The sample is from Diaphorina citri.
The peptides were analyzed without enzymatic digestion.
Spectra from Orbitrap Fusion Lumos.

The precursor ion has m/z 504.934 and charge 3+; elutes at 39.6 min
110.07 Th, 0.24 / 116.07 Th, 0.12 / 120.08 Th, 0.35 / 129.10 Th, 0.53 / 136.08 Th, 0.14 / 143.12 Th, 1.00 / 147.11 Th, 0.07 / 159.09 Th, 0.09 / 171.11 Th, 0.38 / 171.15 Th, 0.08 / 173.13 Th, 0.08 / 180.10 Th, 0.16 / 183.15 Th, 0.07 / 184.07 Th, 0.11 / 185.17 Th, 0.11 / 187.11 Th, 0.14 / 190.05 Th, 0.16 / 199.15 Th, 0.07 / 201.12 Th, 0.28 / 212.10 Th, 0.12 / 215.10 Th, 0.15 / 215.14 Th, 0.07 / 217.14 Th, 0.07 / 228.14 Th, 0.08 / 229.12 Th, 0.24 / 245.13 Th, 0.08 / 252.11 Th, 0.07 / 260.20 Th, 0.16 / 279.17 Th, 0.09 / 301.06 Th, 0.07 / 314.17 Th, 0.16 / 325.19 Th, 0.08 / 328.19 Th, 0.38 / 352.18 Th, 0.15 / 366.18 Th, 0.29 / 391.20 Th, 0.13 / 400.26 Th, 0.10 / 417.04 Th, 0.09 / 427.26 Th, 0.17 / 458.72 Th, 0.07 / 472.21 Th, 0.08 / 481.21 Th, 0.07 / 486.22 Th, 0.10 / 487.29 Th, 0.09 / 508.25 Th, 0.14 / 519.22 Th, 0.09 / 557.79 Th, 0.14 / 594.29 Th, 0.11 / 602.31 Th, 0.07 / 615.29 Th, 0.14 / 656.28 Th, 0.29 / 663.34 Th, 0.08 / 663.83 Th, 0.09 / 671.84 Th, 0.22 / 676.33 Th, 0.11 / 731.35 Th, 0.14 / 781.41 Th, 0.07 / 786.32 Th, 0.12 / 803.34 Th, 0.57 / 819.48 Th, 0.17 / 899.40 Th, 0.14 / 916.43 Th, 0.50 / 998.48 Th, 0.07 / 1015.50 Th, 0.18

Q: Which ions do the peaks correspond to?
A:
- 519.22: y_4
- 656.28: y_5 +H
- 803.34: y_6 +F
- 916.43: y_7 +I
- 458.72: y_7²⁺
- 1015.50: y_8 +V
- 508.25: y_8²⁺
- 557.79: y_9²⁺ +V
- 615.29: y_10²⁺ +D
- 671.84: y_11²⁺ +L
- 171.11: b_2 +AV
- 786.32: y_6-NH3
- 899.40: y_7-NH3
- 998.48: y_8-NH3
- 663.34: y_11-NH3²⁺
- 143.12: a_2
- 171.15: int(VV-CO)
- 187.11: int(DV-CO)
- 199.15: int(VV)
- 201.12: int(LD-CO)
- 215.10: int(DV)
- 229.12: int(LD)
- 314.17: int(DVV)
- 328.19: int(VLD)
- 427.26: int(VLDV)
- 110.07: immonium H
- 120.08: immonium F

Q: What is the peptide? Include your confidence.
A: AVLDVVIFHRDDN - 99%

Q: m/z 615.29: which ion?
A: m/z 615.29 is identified as y_10²⁺, representing the last 10 residues (DVVIFHRDDN), charge 2+.

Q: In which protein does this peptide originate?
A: Allergen Cr-PI (LOC103514781, A0A1S4EI64), residues 1001 to 1013.

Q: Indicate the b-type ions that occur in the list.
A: b2.

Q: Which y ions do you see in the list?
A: y4, y5, y6, y7, y8, y9, y10 and y11.